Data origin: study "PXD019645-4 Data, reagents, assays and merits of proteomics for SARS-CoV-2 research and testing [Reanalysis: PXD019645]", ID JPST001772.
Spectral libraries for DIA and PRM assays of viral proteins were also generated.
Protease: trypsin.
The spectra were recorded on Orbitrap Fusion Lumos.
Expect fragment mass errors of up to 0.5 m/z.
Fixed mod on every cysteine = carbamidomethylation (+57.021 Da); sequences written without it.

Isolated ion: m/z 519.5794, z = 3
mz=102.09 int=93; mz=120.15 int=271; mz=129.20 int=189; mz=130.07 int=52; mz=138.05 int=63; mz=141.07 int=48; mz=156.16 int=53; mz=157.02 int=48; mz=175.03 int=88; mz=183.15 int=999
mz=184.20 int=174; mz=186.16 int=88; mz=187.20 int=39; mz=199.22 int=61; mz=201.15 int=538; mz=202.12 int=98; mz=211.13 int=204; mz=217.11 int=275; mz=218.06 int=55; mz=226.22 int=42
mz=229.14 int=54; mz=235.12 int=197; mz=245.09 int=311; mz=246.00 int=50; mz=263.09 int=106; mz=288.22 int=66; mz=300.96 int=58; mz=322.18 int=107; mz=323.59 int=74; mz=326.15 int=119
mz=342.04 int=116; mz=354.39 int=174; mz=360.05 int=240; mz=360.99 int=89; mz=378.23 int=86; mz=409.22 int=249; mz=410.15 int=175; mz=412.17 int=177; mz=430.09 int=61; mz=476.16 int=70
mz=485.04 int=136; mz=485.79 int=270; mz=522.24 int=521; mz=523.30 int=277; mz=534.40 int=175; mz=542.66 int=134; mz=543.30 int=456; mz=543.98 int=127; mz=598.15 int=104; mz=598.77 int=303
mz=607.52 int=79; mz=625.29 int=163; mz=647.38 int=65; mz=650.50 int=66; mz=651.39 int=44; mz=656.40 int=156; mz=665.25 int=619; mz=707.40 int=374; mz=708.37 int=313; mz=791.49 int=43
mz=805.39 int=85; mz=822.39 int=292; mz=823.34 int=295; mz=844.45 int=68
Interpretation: EVDEDFDGKLSFR
Assignment confidence: 99%
Formula: C68H101N17O25 | Share of listed intensity explained: 37% | Backbone bonds with an ion: 10 of 12 | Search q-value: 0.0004 | Order not shown by the fragments: E1-V2, D5-F6
Marked peaks:
- 102.09: a1
- 120.15: Imm-F
- 175.03: y1
- 201.15: a2
- 211.13: b2-18
- 229.14: b2
- 322.18: y2
- 326.15: b3-18 or y5^2
- 354.39: y6^2
- 409.22: y3
- 412.17: y7^2
- 522.24: y4
- 542.66: y9^2
- 607.52: y10^2
- 650.50: y5
- 665.25: y11^2
- 707.40: y6
- 822.39: y7